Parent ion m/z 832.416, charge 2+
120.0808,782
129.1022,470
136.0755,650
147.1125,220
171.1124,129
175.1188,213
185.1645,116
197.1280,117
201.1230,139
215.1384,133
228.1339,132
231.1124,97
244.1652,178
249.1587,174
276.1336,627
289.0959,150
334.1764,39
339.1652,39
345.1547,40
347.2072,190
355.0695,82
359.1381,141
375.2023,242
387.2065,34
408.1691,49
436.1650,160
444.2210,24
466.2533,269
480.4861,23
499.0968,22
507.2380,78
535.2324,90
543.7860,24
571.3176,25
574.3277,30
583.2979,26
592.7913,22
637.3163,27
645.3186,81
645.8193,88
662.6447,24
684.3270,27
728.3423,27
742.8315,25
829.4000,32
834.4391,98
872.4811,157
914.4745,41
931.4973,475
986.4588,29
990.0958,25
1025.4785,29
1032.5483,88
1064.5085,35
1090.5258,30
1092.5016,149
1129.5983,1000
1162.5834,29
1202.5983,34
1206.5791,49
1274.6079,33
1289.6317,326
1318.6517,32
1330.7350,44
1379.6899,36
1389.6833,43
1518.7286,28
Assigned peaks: y1 +R = 175.1188, y5 = 574.3277, y7 +PY = 834.4391, y8 +P = 931.4973, y8²⁺ = 466.2533, y9 +T = 1032.5483, y10 +P = 1129.5983, y11 +C[Carbamidomethyl] = 1289.6317, y11²⁺ = 645.3186, b3 +AGF = 276.1336, b4 +V = 375.2023, b5 +C[Carbamidomethyl] = 535.2324, y8-NH3 = 914.4745, y13-NH3 = 1518.7286, a4 = 347.2072, a5 = 507.2380, SL internal = 201.1230, C[Carbamidomethyl]PT internal = 359.1381, Imm-F = 120.0808, Imm-Y = 136.0755, y11²⁺ 13C = 645.8193
Match: AGFVC[Carbamidomethyl]PTPPYQSLAR
Certainty: high, 98%
Alternative assignments: none
Modified residues: carbamidomethylation on C5
Elemental formula: C75H114N20O21S
Theoretical neutral mass: 1662.8188 Da
Share of listed intensity explained: 62%
Bond coverage: 8 of 14
Protein match: Lactoperoxidase (LPO, P80025)
Location: 280-294
Organism: Bos taurus
Precursor neutral mass: 1662.817 Da
Order not fixed by the main ion series: A1-F3, P9-Y10, Q11-A14

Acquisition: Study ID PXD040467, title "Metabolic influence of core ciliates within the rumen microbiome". Sample from Bos taurus. Conditions of this sample: material: rumen fluid; extract: SDS lysate, in-gel tryptic digest. The enzyme used for digestion was trypsin. The instrument in this experiment was Q Exactive HF.